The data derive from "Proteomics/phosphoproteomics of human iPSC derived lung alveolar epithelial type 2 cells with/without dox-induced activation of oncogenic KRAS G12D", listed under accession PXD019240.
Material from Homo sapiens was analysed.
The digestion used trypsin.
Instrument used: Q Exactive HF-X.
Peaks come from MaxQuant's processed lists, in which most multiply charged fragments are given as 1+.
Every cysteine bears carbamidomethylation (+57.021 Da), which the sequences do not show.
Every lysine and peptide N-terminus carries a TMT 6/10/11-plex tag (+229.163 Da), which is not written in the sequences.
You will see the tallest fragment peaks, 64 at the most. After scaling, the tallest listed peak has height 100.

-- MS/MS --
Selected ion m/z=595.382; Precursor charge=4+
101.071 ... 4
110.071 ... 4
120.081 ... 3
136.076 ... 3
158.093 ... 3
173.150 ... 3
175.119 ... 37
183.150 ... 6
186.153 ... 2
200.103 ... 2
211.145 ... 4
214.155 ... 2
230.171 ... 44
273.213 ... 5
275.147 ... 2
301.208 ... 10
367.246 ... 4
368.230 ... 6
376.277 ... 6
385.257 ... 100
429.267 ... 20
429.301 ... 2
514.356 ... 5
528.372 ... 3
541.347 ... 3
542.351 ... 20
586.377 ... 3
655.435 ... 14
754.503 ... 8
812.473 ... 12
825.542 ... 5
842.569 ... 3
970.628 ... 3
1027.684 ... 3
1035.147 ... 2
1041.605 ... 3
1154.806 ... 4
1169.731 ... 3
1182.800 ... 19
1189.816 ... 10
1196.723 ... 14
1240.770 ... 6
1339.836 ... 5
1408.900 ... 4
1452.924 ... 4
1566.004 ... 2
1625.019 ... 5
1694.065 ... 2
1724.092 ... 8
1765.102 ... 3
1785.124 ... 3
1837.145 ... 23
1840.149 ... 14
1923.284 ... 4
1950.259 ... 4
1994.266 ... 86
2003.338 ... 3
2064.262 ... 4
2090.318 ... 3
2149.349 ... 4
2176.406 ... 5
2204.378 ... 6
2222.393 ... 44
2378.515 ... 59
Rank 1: AQILVAKPELKDPIR
Confidence in the match: very strong, 99%
Other candidates: none close
Modifications: only the fixed ones | Molecular formula: C101[13C]12H195N24[15N]3O27 | Theoretical neutral mass: 2377.5029 Da | Explained intensity: 74% | Observed mass: 2377.499 Da | Stretches of unproven order: P8-E9, L10-D12, P13-I14
Fragment annotation:
175.119 → y1
385.257 → y3
970.628 → y6
1196.723 → y8
1625.019 → y10
1724.092 → y11
1950.259 → y13
301.208 → b1
429.267 → b2
542.351 → b3
655.435 → b4
754.503 → b5
825.542 → b6
1182.800 → b7
1408.900 → b9
1994.266 → b12
158.093 → y1-NH3
367.246 → y3-H2O
368.230 → y3-NH3
273.213 → a1
514.356 → a3
1154.806 → a7
2378.515 → precursor
183.150 → internal-PI-CO
211.145 → internal-PI
429.301 → internal-AK
528.372 → internal-VAK
586.377 → internal-LKD
812.473 → internal-PELKD
101.071 → imm(Q)
230.171 → intact tag